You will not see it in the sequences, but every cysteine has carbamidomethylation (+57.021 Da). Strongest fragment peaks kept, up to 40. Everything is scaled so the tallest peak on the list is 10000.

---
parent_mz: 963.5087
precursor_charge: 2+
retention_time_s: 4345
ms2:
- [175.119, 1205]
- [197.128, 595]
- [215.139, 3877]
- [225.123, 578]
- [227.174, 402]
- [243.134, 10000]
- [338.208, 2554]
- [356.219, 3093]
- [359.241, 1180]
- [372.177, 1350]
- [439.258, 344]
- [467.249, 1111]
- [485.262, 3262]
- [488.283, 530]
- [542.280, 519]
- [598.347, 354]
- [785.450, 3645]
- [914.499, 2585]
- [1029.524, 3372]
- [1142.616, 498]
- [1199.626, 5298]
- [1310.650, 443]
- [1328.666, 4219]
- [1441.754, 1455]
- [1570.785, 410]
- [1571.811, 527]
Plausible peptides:
- ELLEIEGLDEPTVEALR - secure
Molecular formula: C84H140N20O31
Calculated monoisotopic mass: 1924.9993 Da
Mass error: +1.8 ppm
Matched intensity: 96%
Bonds covered: 12 of 16
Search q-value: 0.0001
Taxon: Escherichia coli
Observed mass: 1925.003 Da
Fragment matches: 243.134 b2, 1199.626 y11, 1328.666 y12, 215.139 a2, 785.450 y7, 1029.524 y9, 485.262 b4, 356.219 b3, 914.499 y8, 338.208 b3-H2O, 1441.754 y13, 372.177 int. EIE, 175.119 y1, 359.241 y3, 467.249 b4-H2O, 225.123 b2-H2O, 488.283 y4, 1142.616 y10, 1310.650 y12-H2O, 1570.785 y14, 227.174 int. LL, 598.347 b5

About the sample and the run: Species: Escherichia coli. Sample conditions: run type: fraction series; material: cells; pool: peptides of all growth temperatures (37°C and 42°C); extract: high pH reversed-phase peptide fraction. Cleaved with trypsin. What were the spectra measured on? Q Exactive.